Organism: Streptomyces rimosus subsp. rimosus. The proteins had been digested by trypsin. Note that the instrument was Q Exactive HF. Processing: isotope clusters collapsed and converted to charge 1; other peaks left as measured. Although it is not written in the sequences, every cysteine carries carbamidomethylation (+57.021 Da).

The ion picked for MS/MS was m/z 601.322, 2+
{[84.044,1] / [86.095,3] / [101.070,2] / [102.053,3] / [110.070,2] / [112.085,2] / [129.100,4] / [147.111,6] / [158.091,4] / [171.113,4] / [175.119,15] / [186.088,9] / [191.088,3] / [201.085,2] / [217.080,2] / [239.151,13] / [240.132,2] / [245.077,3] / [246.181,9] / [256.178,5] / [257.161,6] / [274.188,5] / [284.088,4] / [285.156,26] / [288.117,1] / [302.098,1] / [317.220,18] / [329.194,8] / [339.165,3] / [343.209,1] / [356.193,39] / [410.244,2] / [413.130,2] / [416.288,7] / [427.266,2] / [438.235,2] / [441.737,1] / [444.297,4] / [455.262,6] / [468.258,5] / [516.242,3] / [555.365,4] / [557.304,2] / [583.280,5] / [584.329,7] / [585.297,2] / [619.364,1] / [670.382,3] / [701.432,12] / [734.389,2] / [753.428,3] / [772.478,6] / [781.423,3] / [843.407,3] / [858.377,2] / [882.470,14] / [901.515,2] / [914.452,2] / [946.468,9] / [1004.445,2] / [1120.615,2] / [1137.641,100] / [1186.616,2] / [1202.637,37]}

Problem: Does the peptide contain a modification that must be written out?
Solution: Yep: oxidation on M8.

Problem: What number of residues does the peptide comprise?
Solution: 10 residues long.

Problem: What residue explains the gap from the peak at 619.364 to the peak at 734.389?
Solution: The gap equals 115.025 and corresponds to aspartate (D), which has a residue mass of 115.027.

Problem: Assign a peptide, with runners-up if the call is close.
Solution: VRPDDVVM[Oxidation]VR
How sure: very strong, 99%

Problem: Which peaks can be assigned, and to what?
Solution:
mz,ion
158.091,y1-NH3
175.119,y1
239.151,b2-NH3
256.178,b2
257.161,y2-NH3
274.188,y2
468.258,b4
555.365,y5-CH4SO
583.280,b5
619.364,y5
734.389,y6
753.428,a7
781.423,b7
882.470,y8-CH4SO
946.468,y8

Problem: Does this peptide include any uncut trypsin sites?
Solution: No missed sites.

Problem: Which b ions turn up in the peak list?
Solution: b2, b4, b5 and b7.

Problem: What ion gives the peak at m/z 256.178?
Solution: It is b2 at m/z 256.178: the first 2 residues (VR), charge 1+.

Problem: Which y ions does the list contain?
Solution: y1, y2, y5, y6 and y8.